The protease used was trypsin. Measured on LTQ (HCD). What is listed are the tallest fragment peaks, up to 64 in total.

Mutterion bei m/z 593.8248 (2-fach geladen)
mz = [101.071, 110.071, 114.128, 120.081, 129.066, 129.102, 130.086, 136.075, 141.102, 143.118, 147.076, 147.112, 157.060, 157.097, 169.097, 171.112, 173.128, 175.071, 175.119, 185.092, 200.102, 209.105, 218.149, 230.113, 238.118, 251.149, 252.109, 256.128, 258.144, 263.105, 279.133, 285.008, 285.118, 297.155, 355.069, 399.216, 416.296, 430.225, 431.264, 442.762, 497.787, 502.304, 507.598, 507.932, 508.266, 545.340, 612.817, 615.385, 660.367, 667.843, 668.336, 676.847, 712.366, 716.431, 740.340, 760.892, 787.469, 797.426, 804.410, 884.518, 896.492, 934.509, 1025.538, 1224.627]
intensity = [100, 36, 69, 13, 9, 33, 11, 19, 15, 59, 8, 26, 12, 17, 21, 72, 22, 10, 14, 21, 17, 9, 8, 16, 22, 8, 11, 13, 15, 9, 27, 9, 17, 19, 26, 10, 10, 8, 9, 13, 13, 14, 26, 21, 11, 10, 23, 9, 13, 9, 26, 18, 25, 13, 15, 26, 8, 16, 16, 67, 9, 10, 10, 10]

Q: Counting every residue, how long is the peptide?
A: The peptide has 12 residues.

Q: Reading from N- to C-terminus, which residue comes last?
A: Lysine (K).

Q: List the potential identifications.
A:
- SSQPATLAANVK, confident

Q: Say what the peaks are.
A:
y1 147.112
y4 431.264
y5 502.304
y6 615.385
y7 716.431
y8 787.469
y9 884.518
y9++ 442.762
b2 175.071
y1-H2O 129.102
y1-NH3 130.086
y10-H2O++ 497.787
b2-H2O 157.060
b3-H2O 285.118
b7-NH3 668.336
a2 147.076
int QPA 297.155
imm(Q) 101.071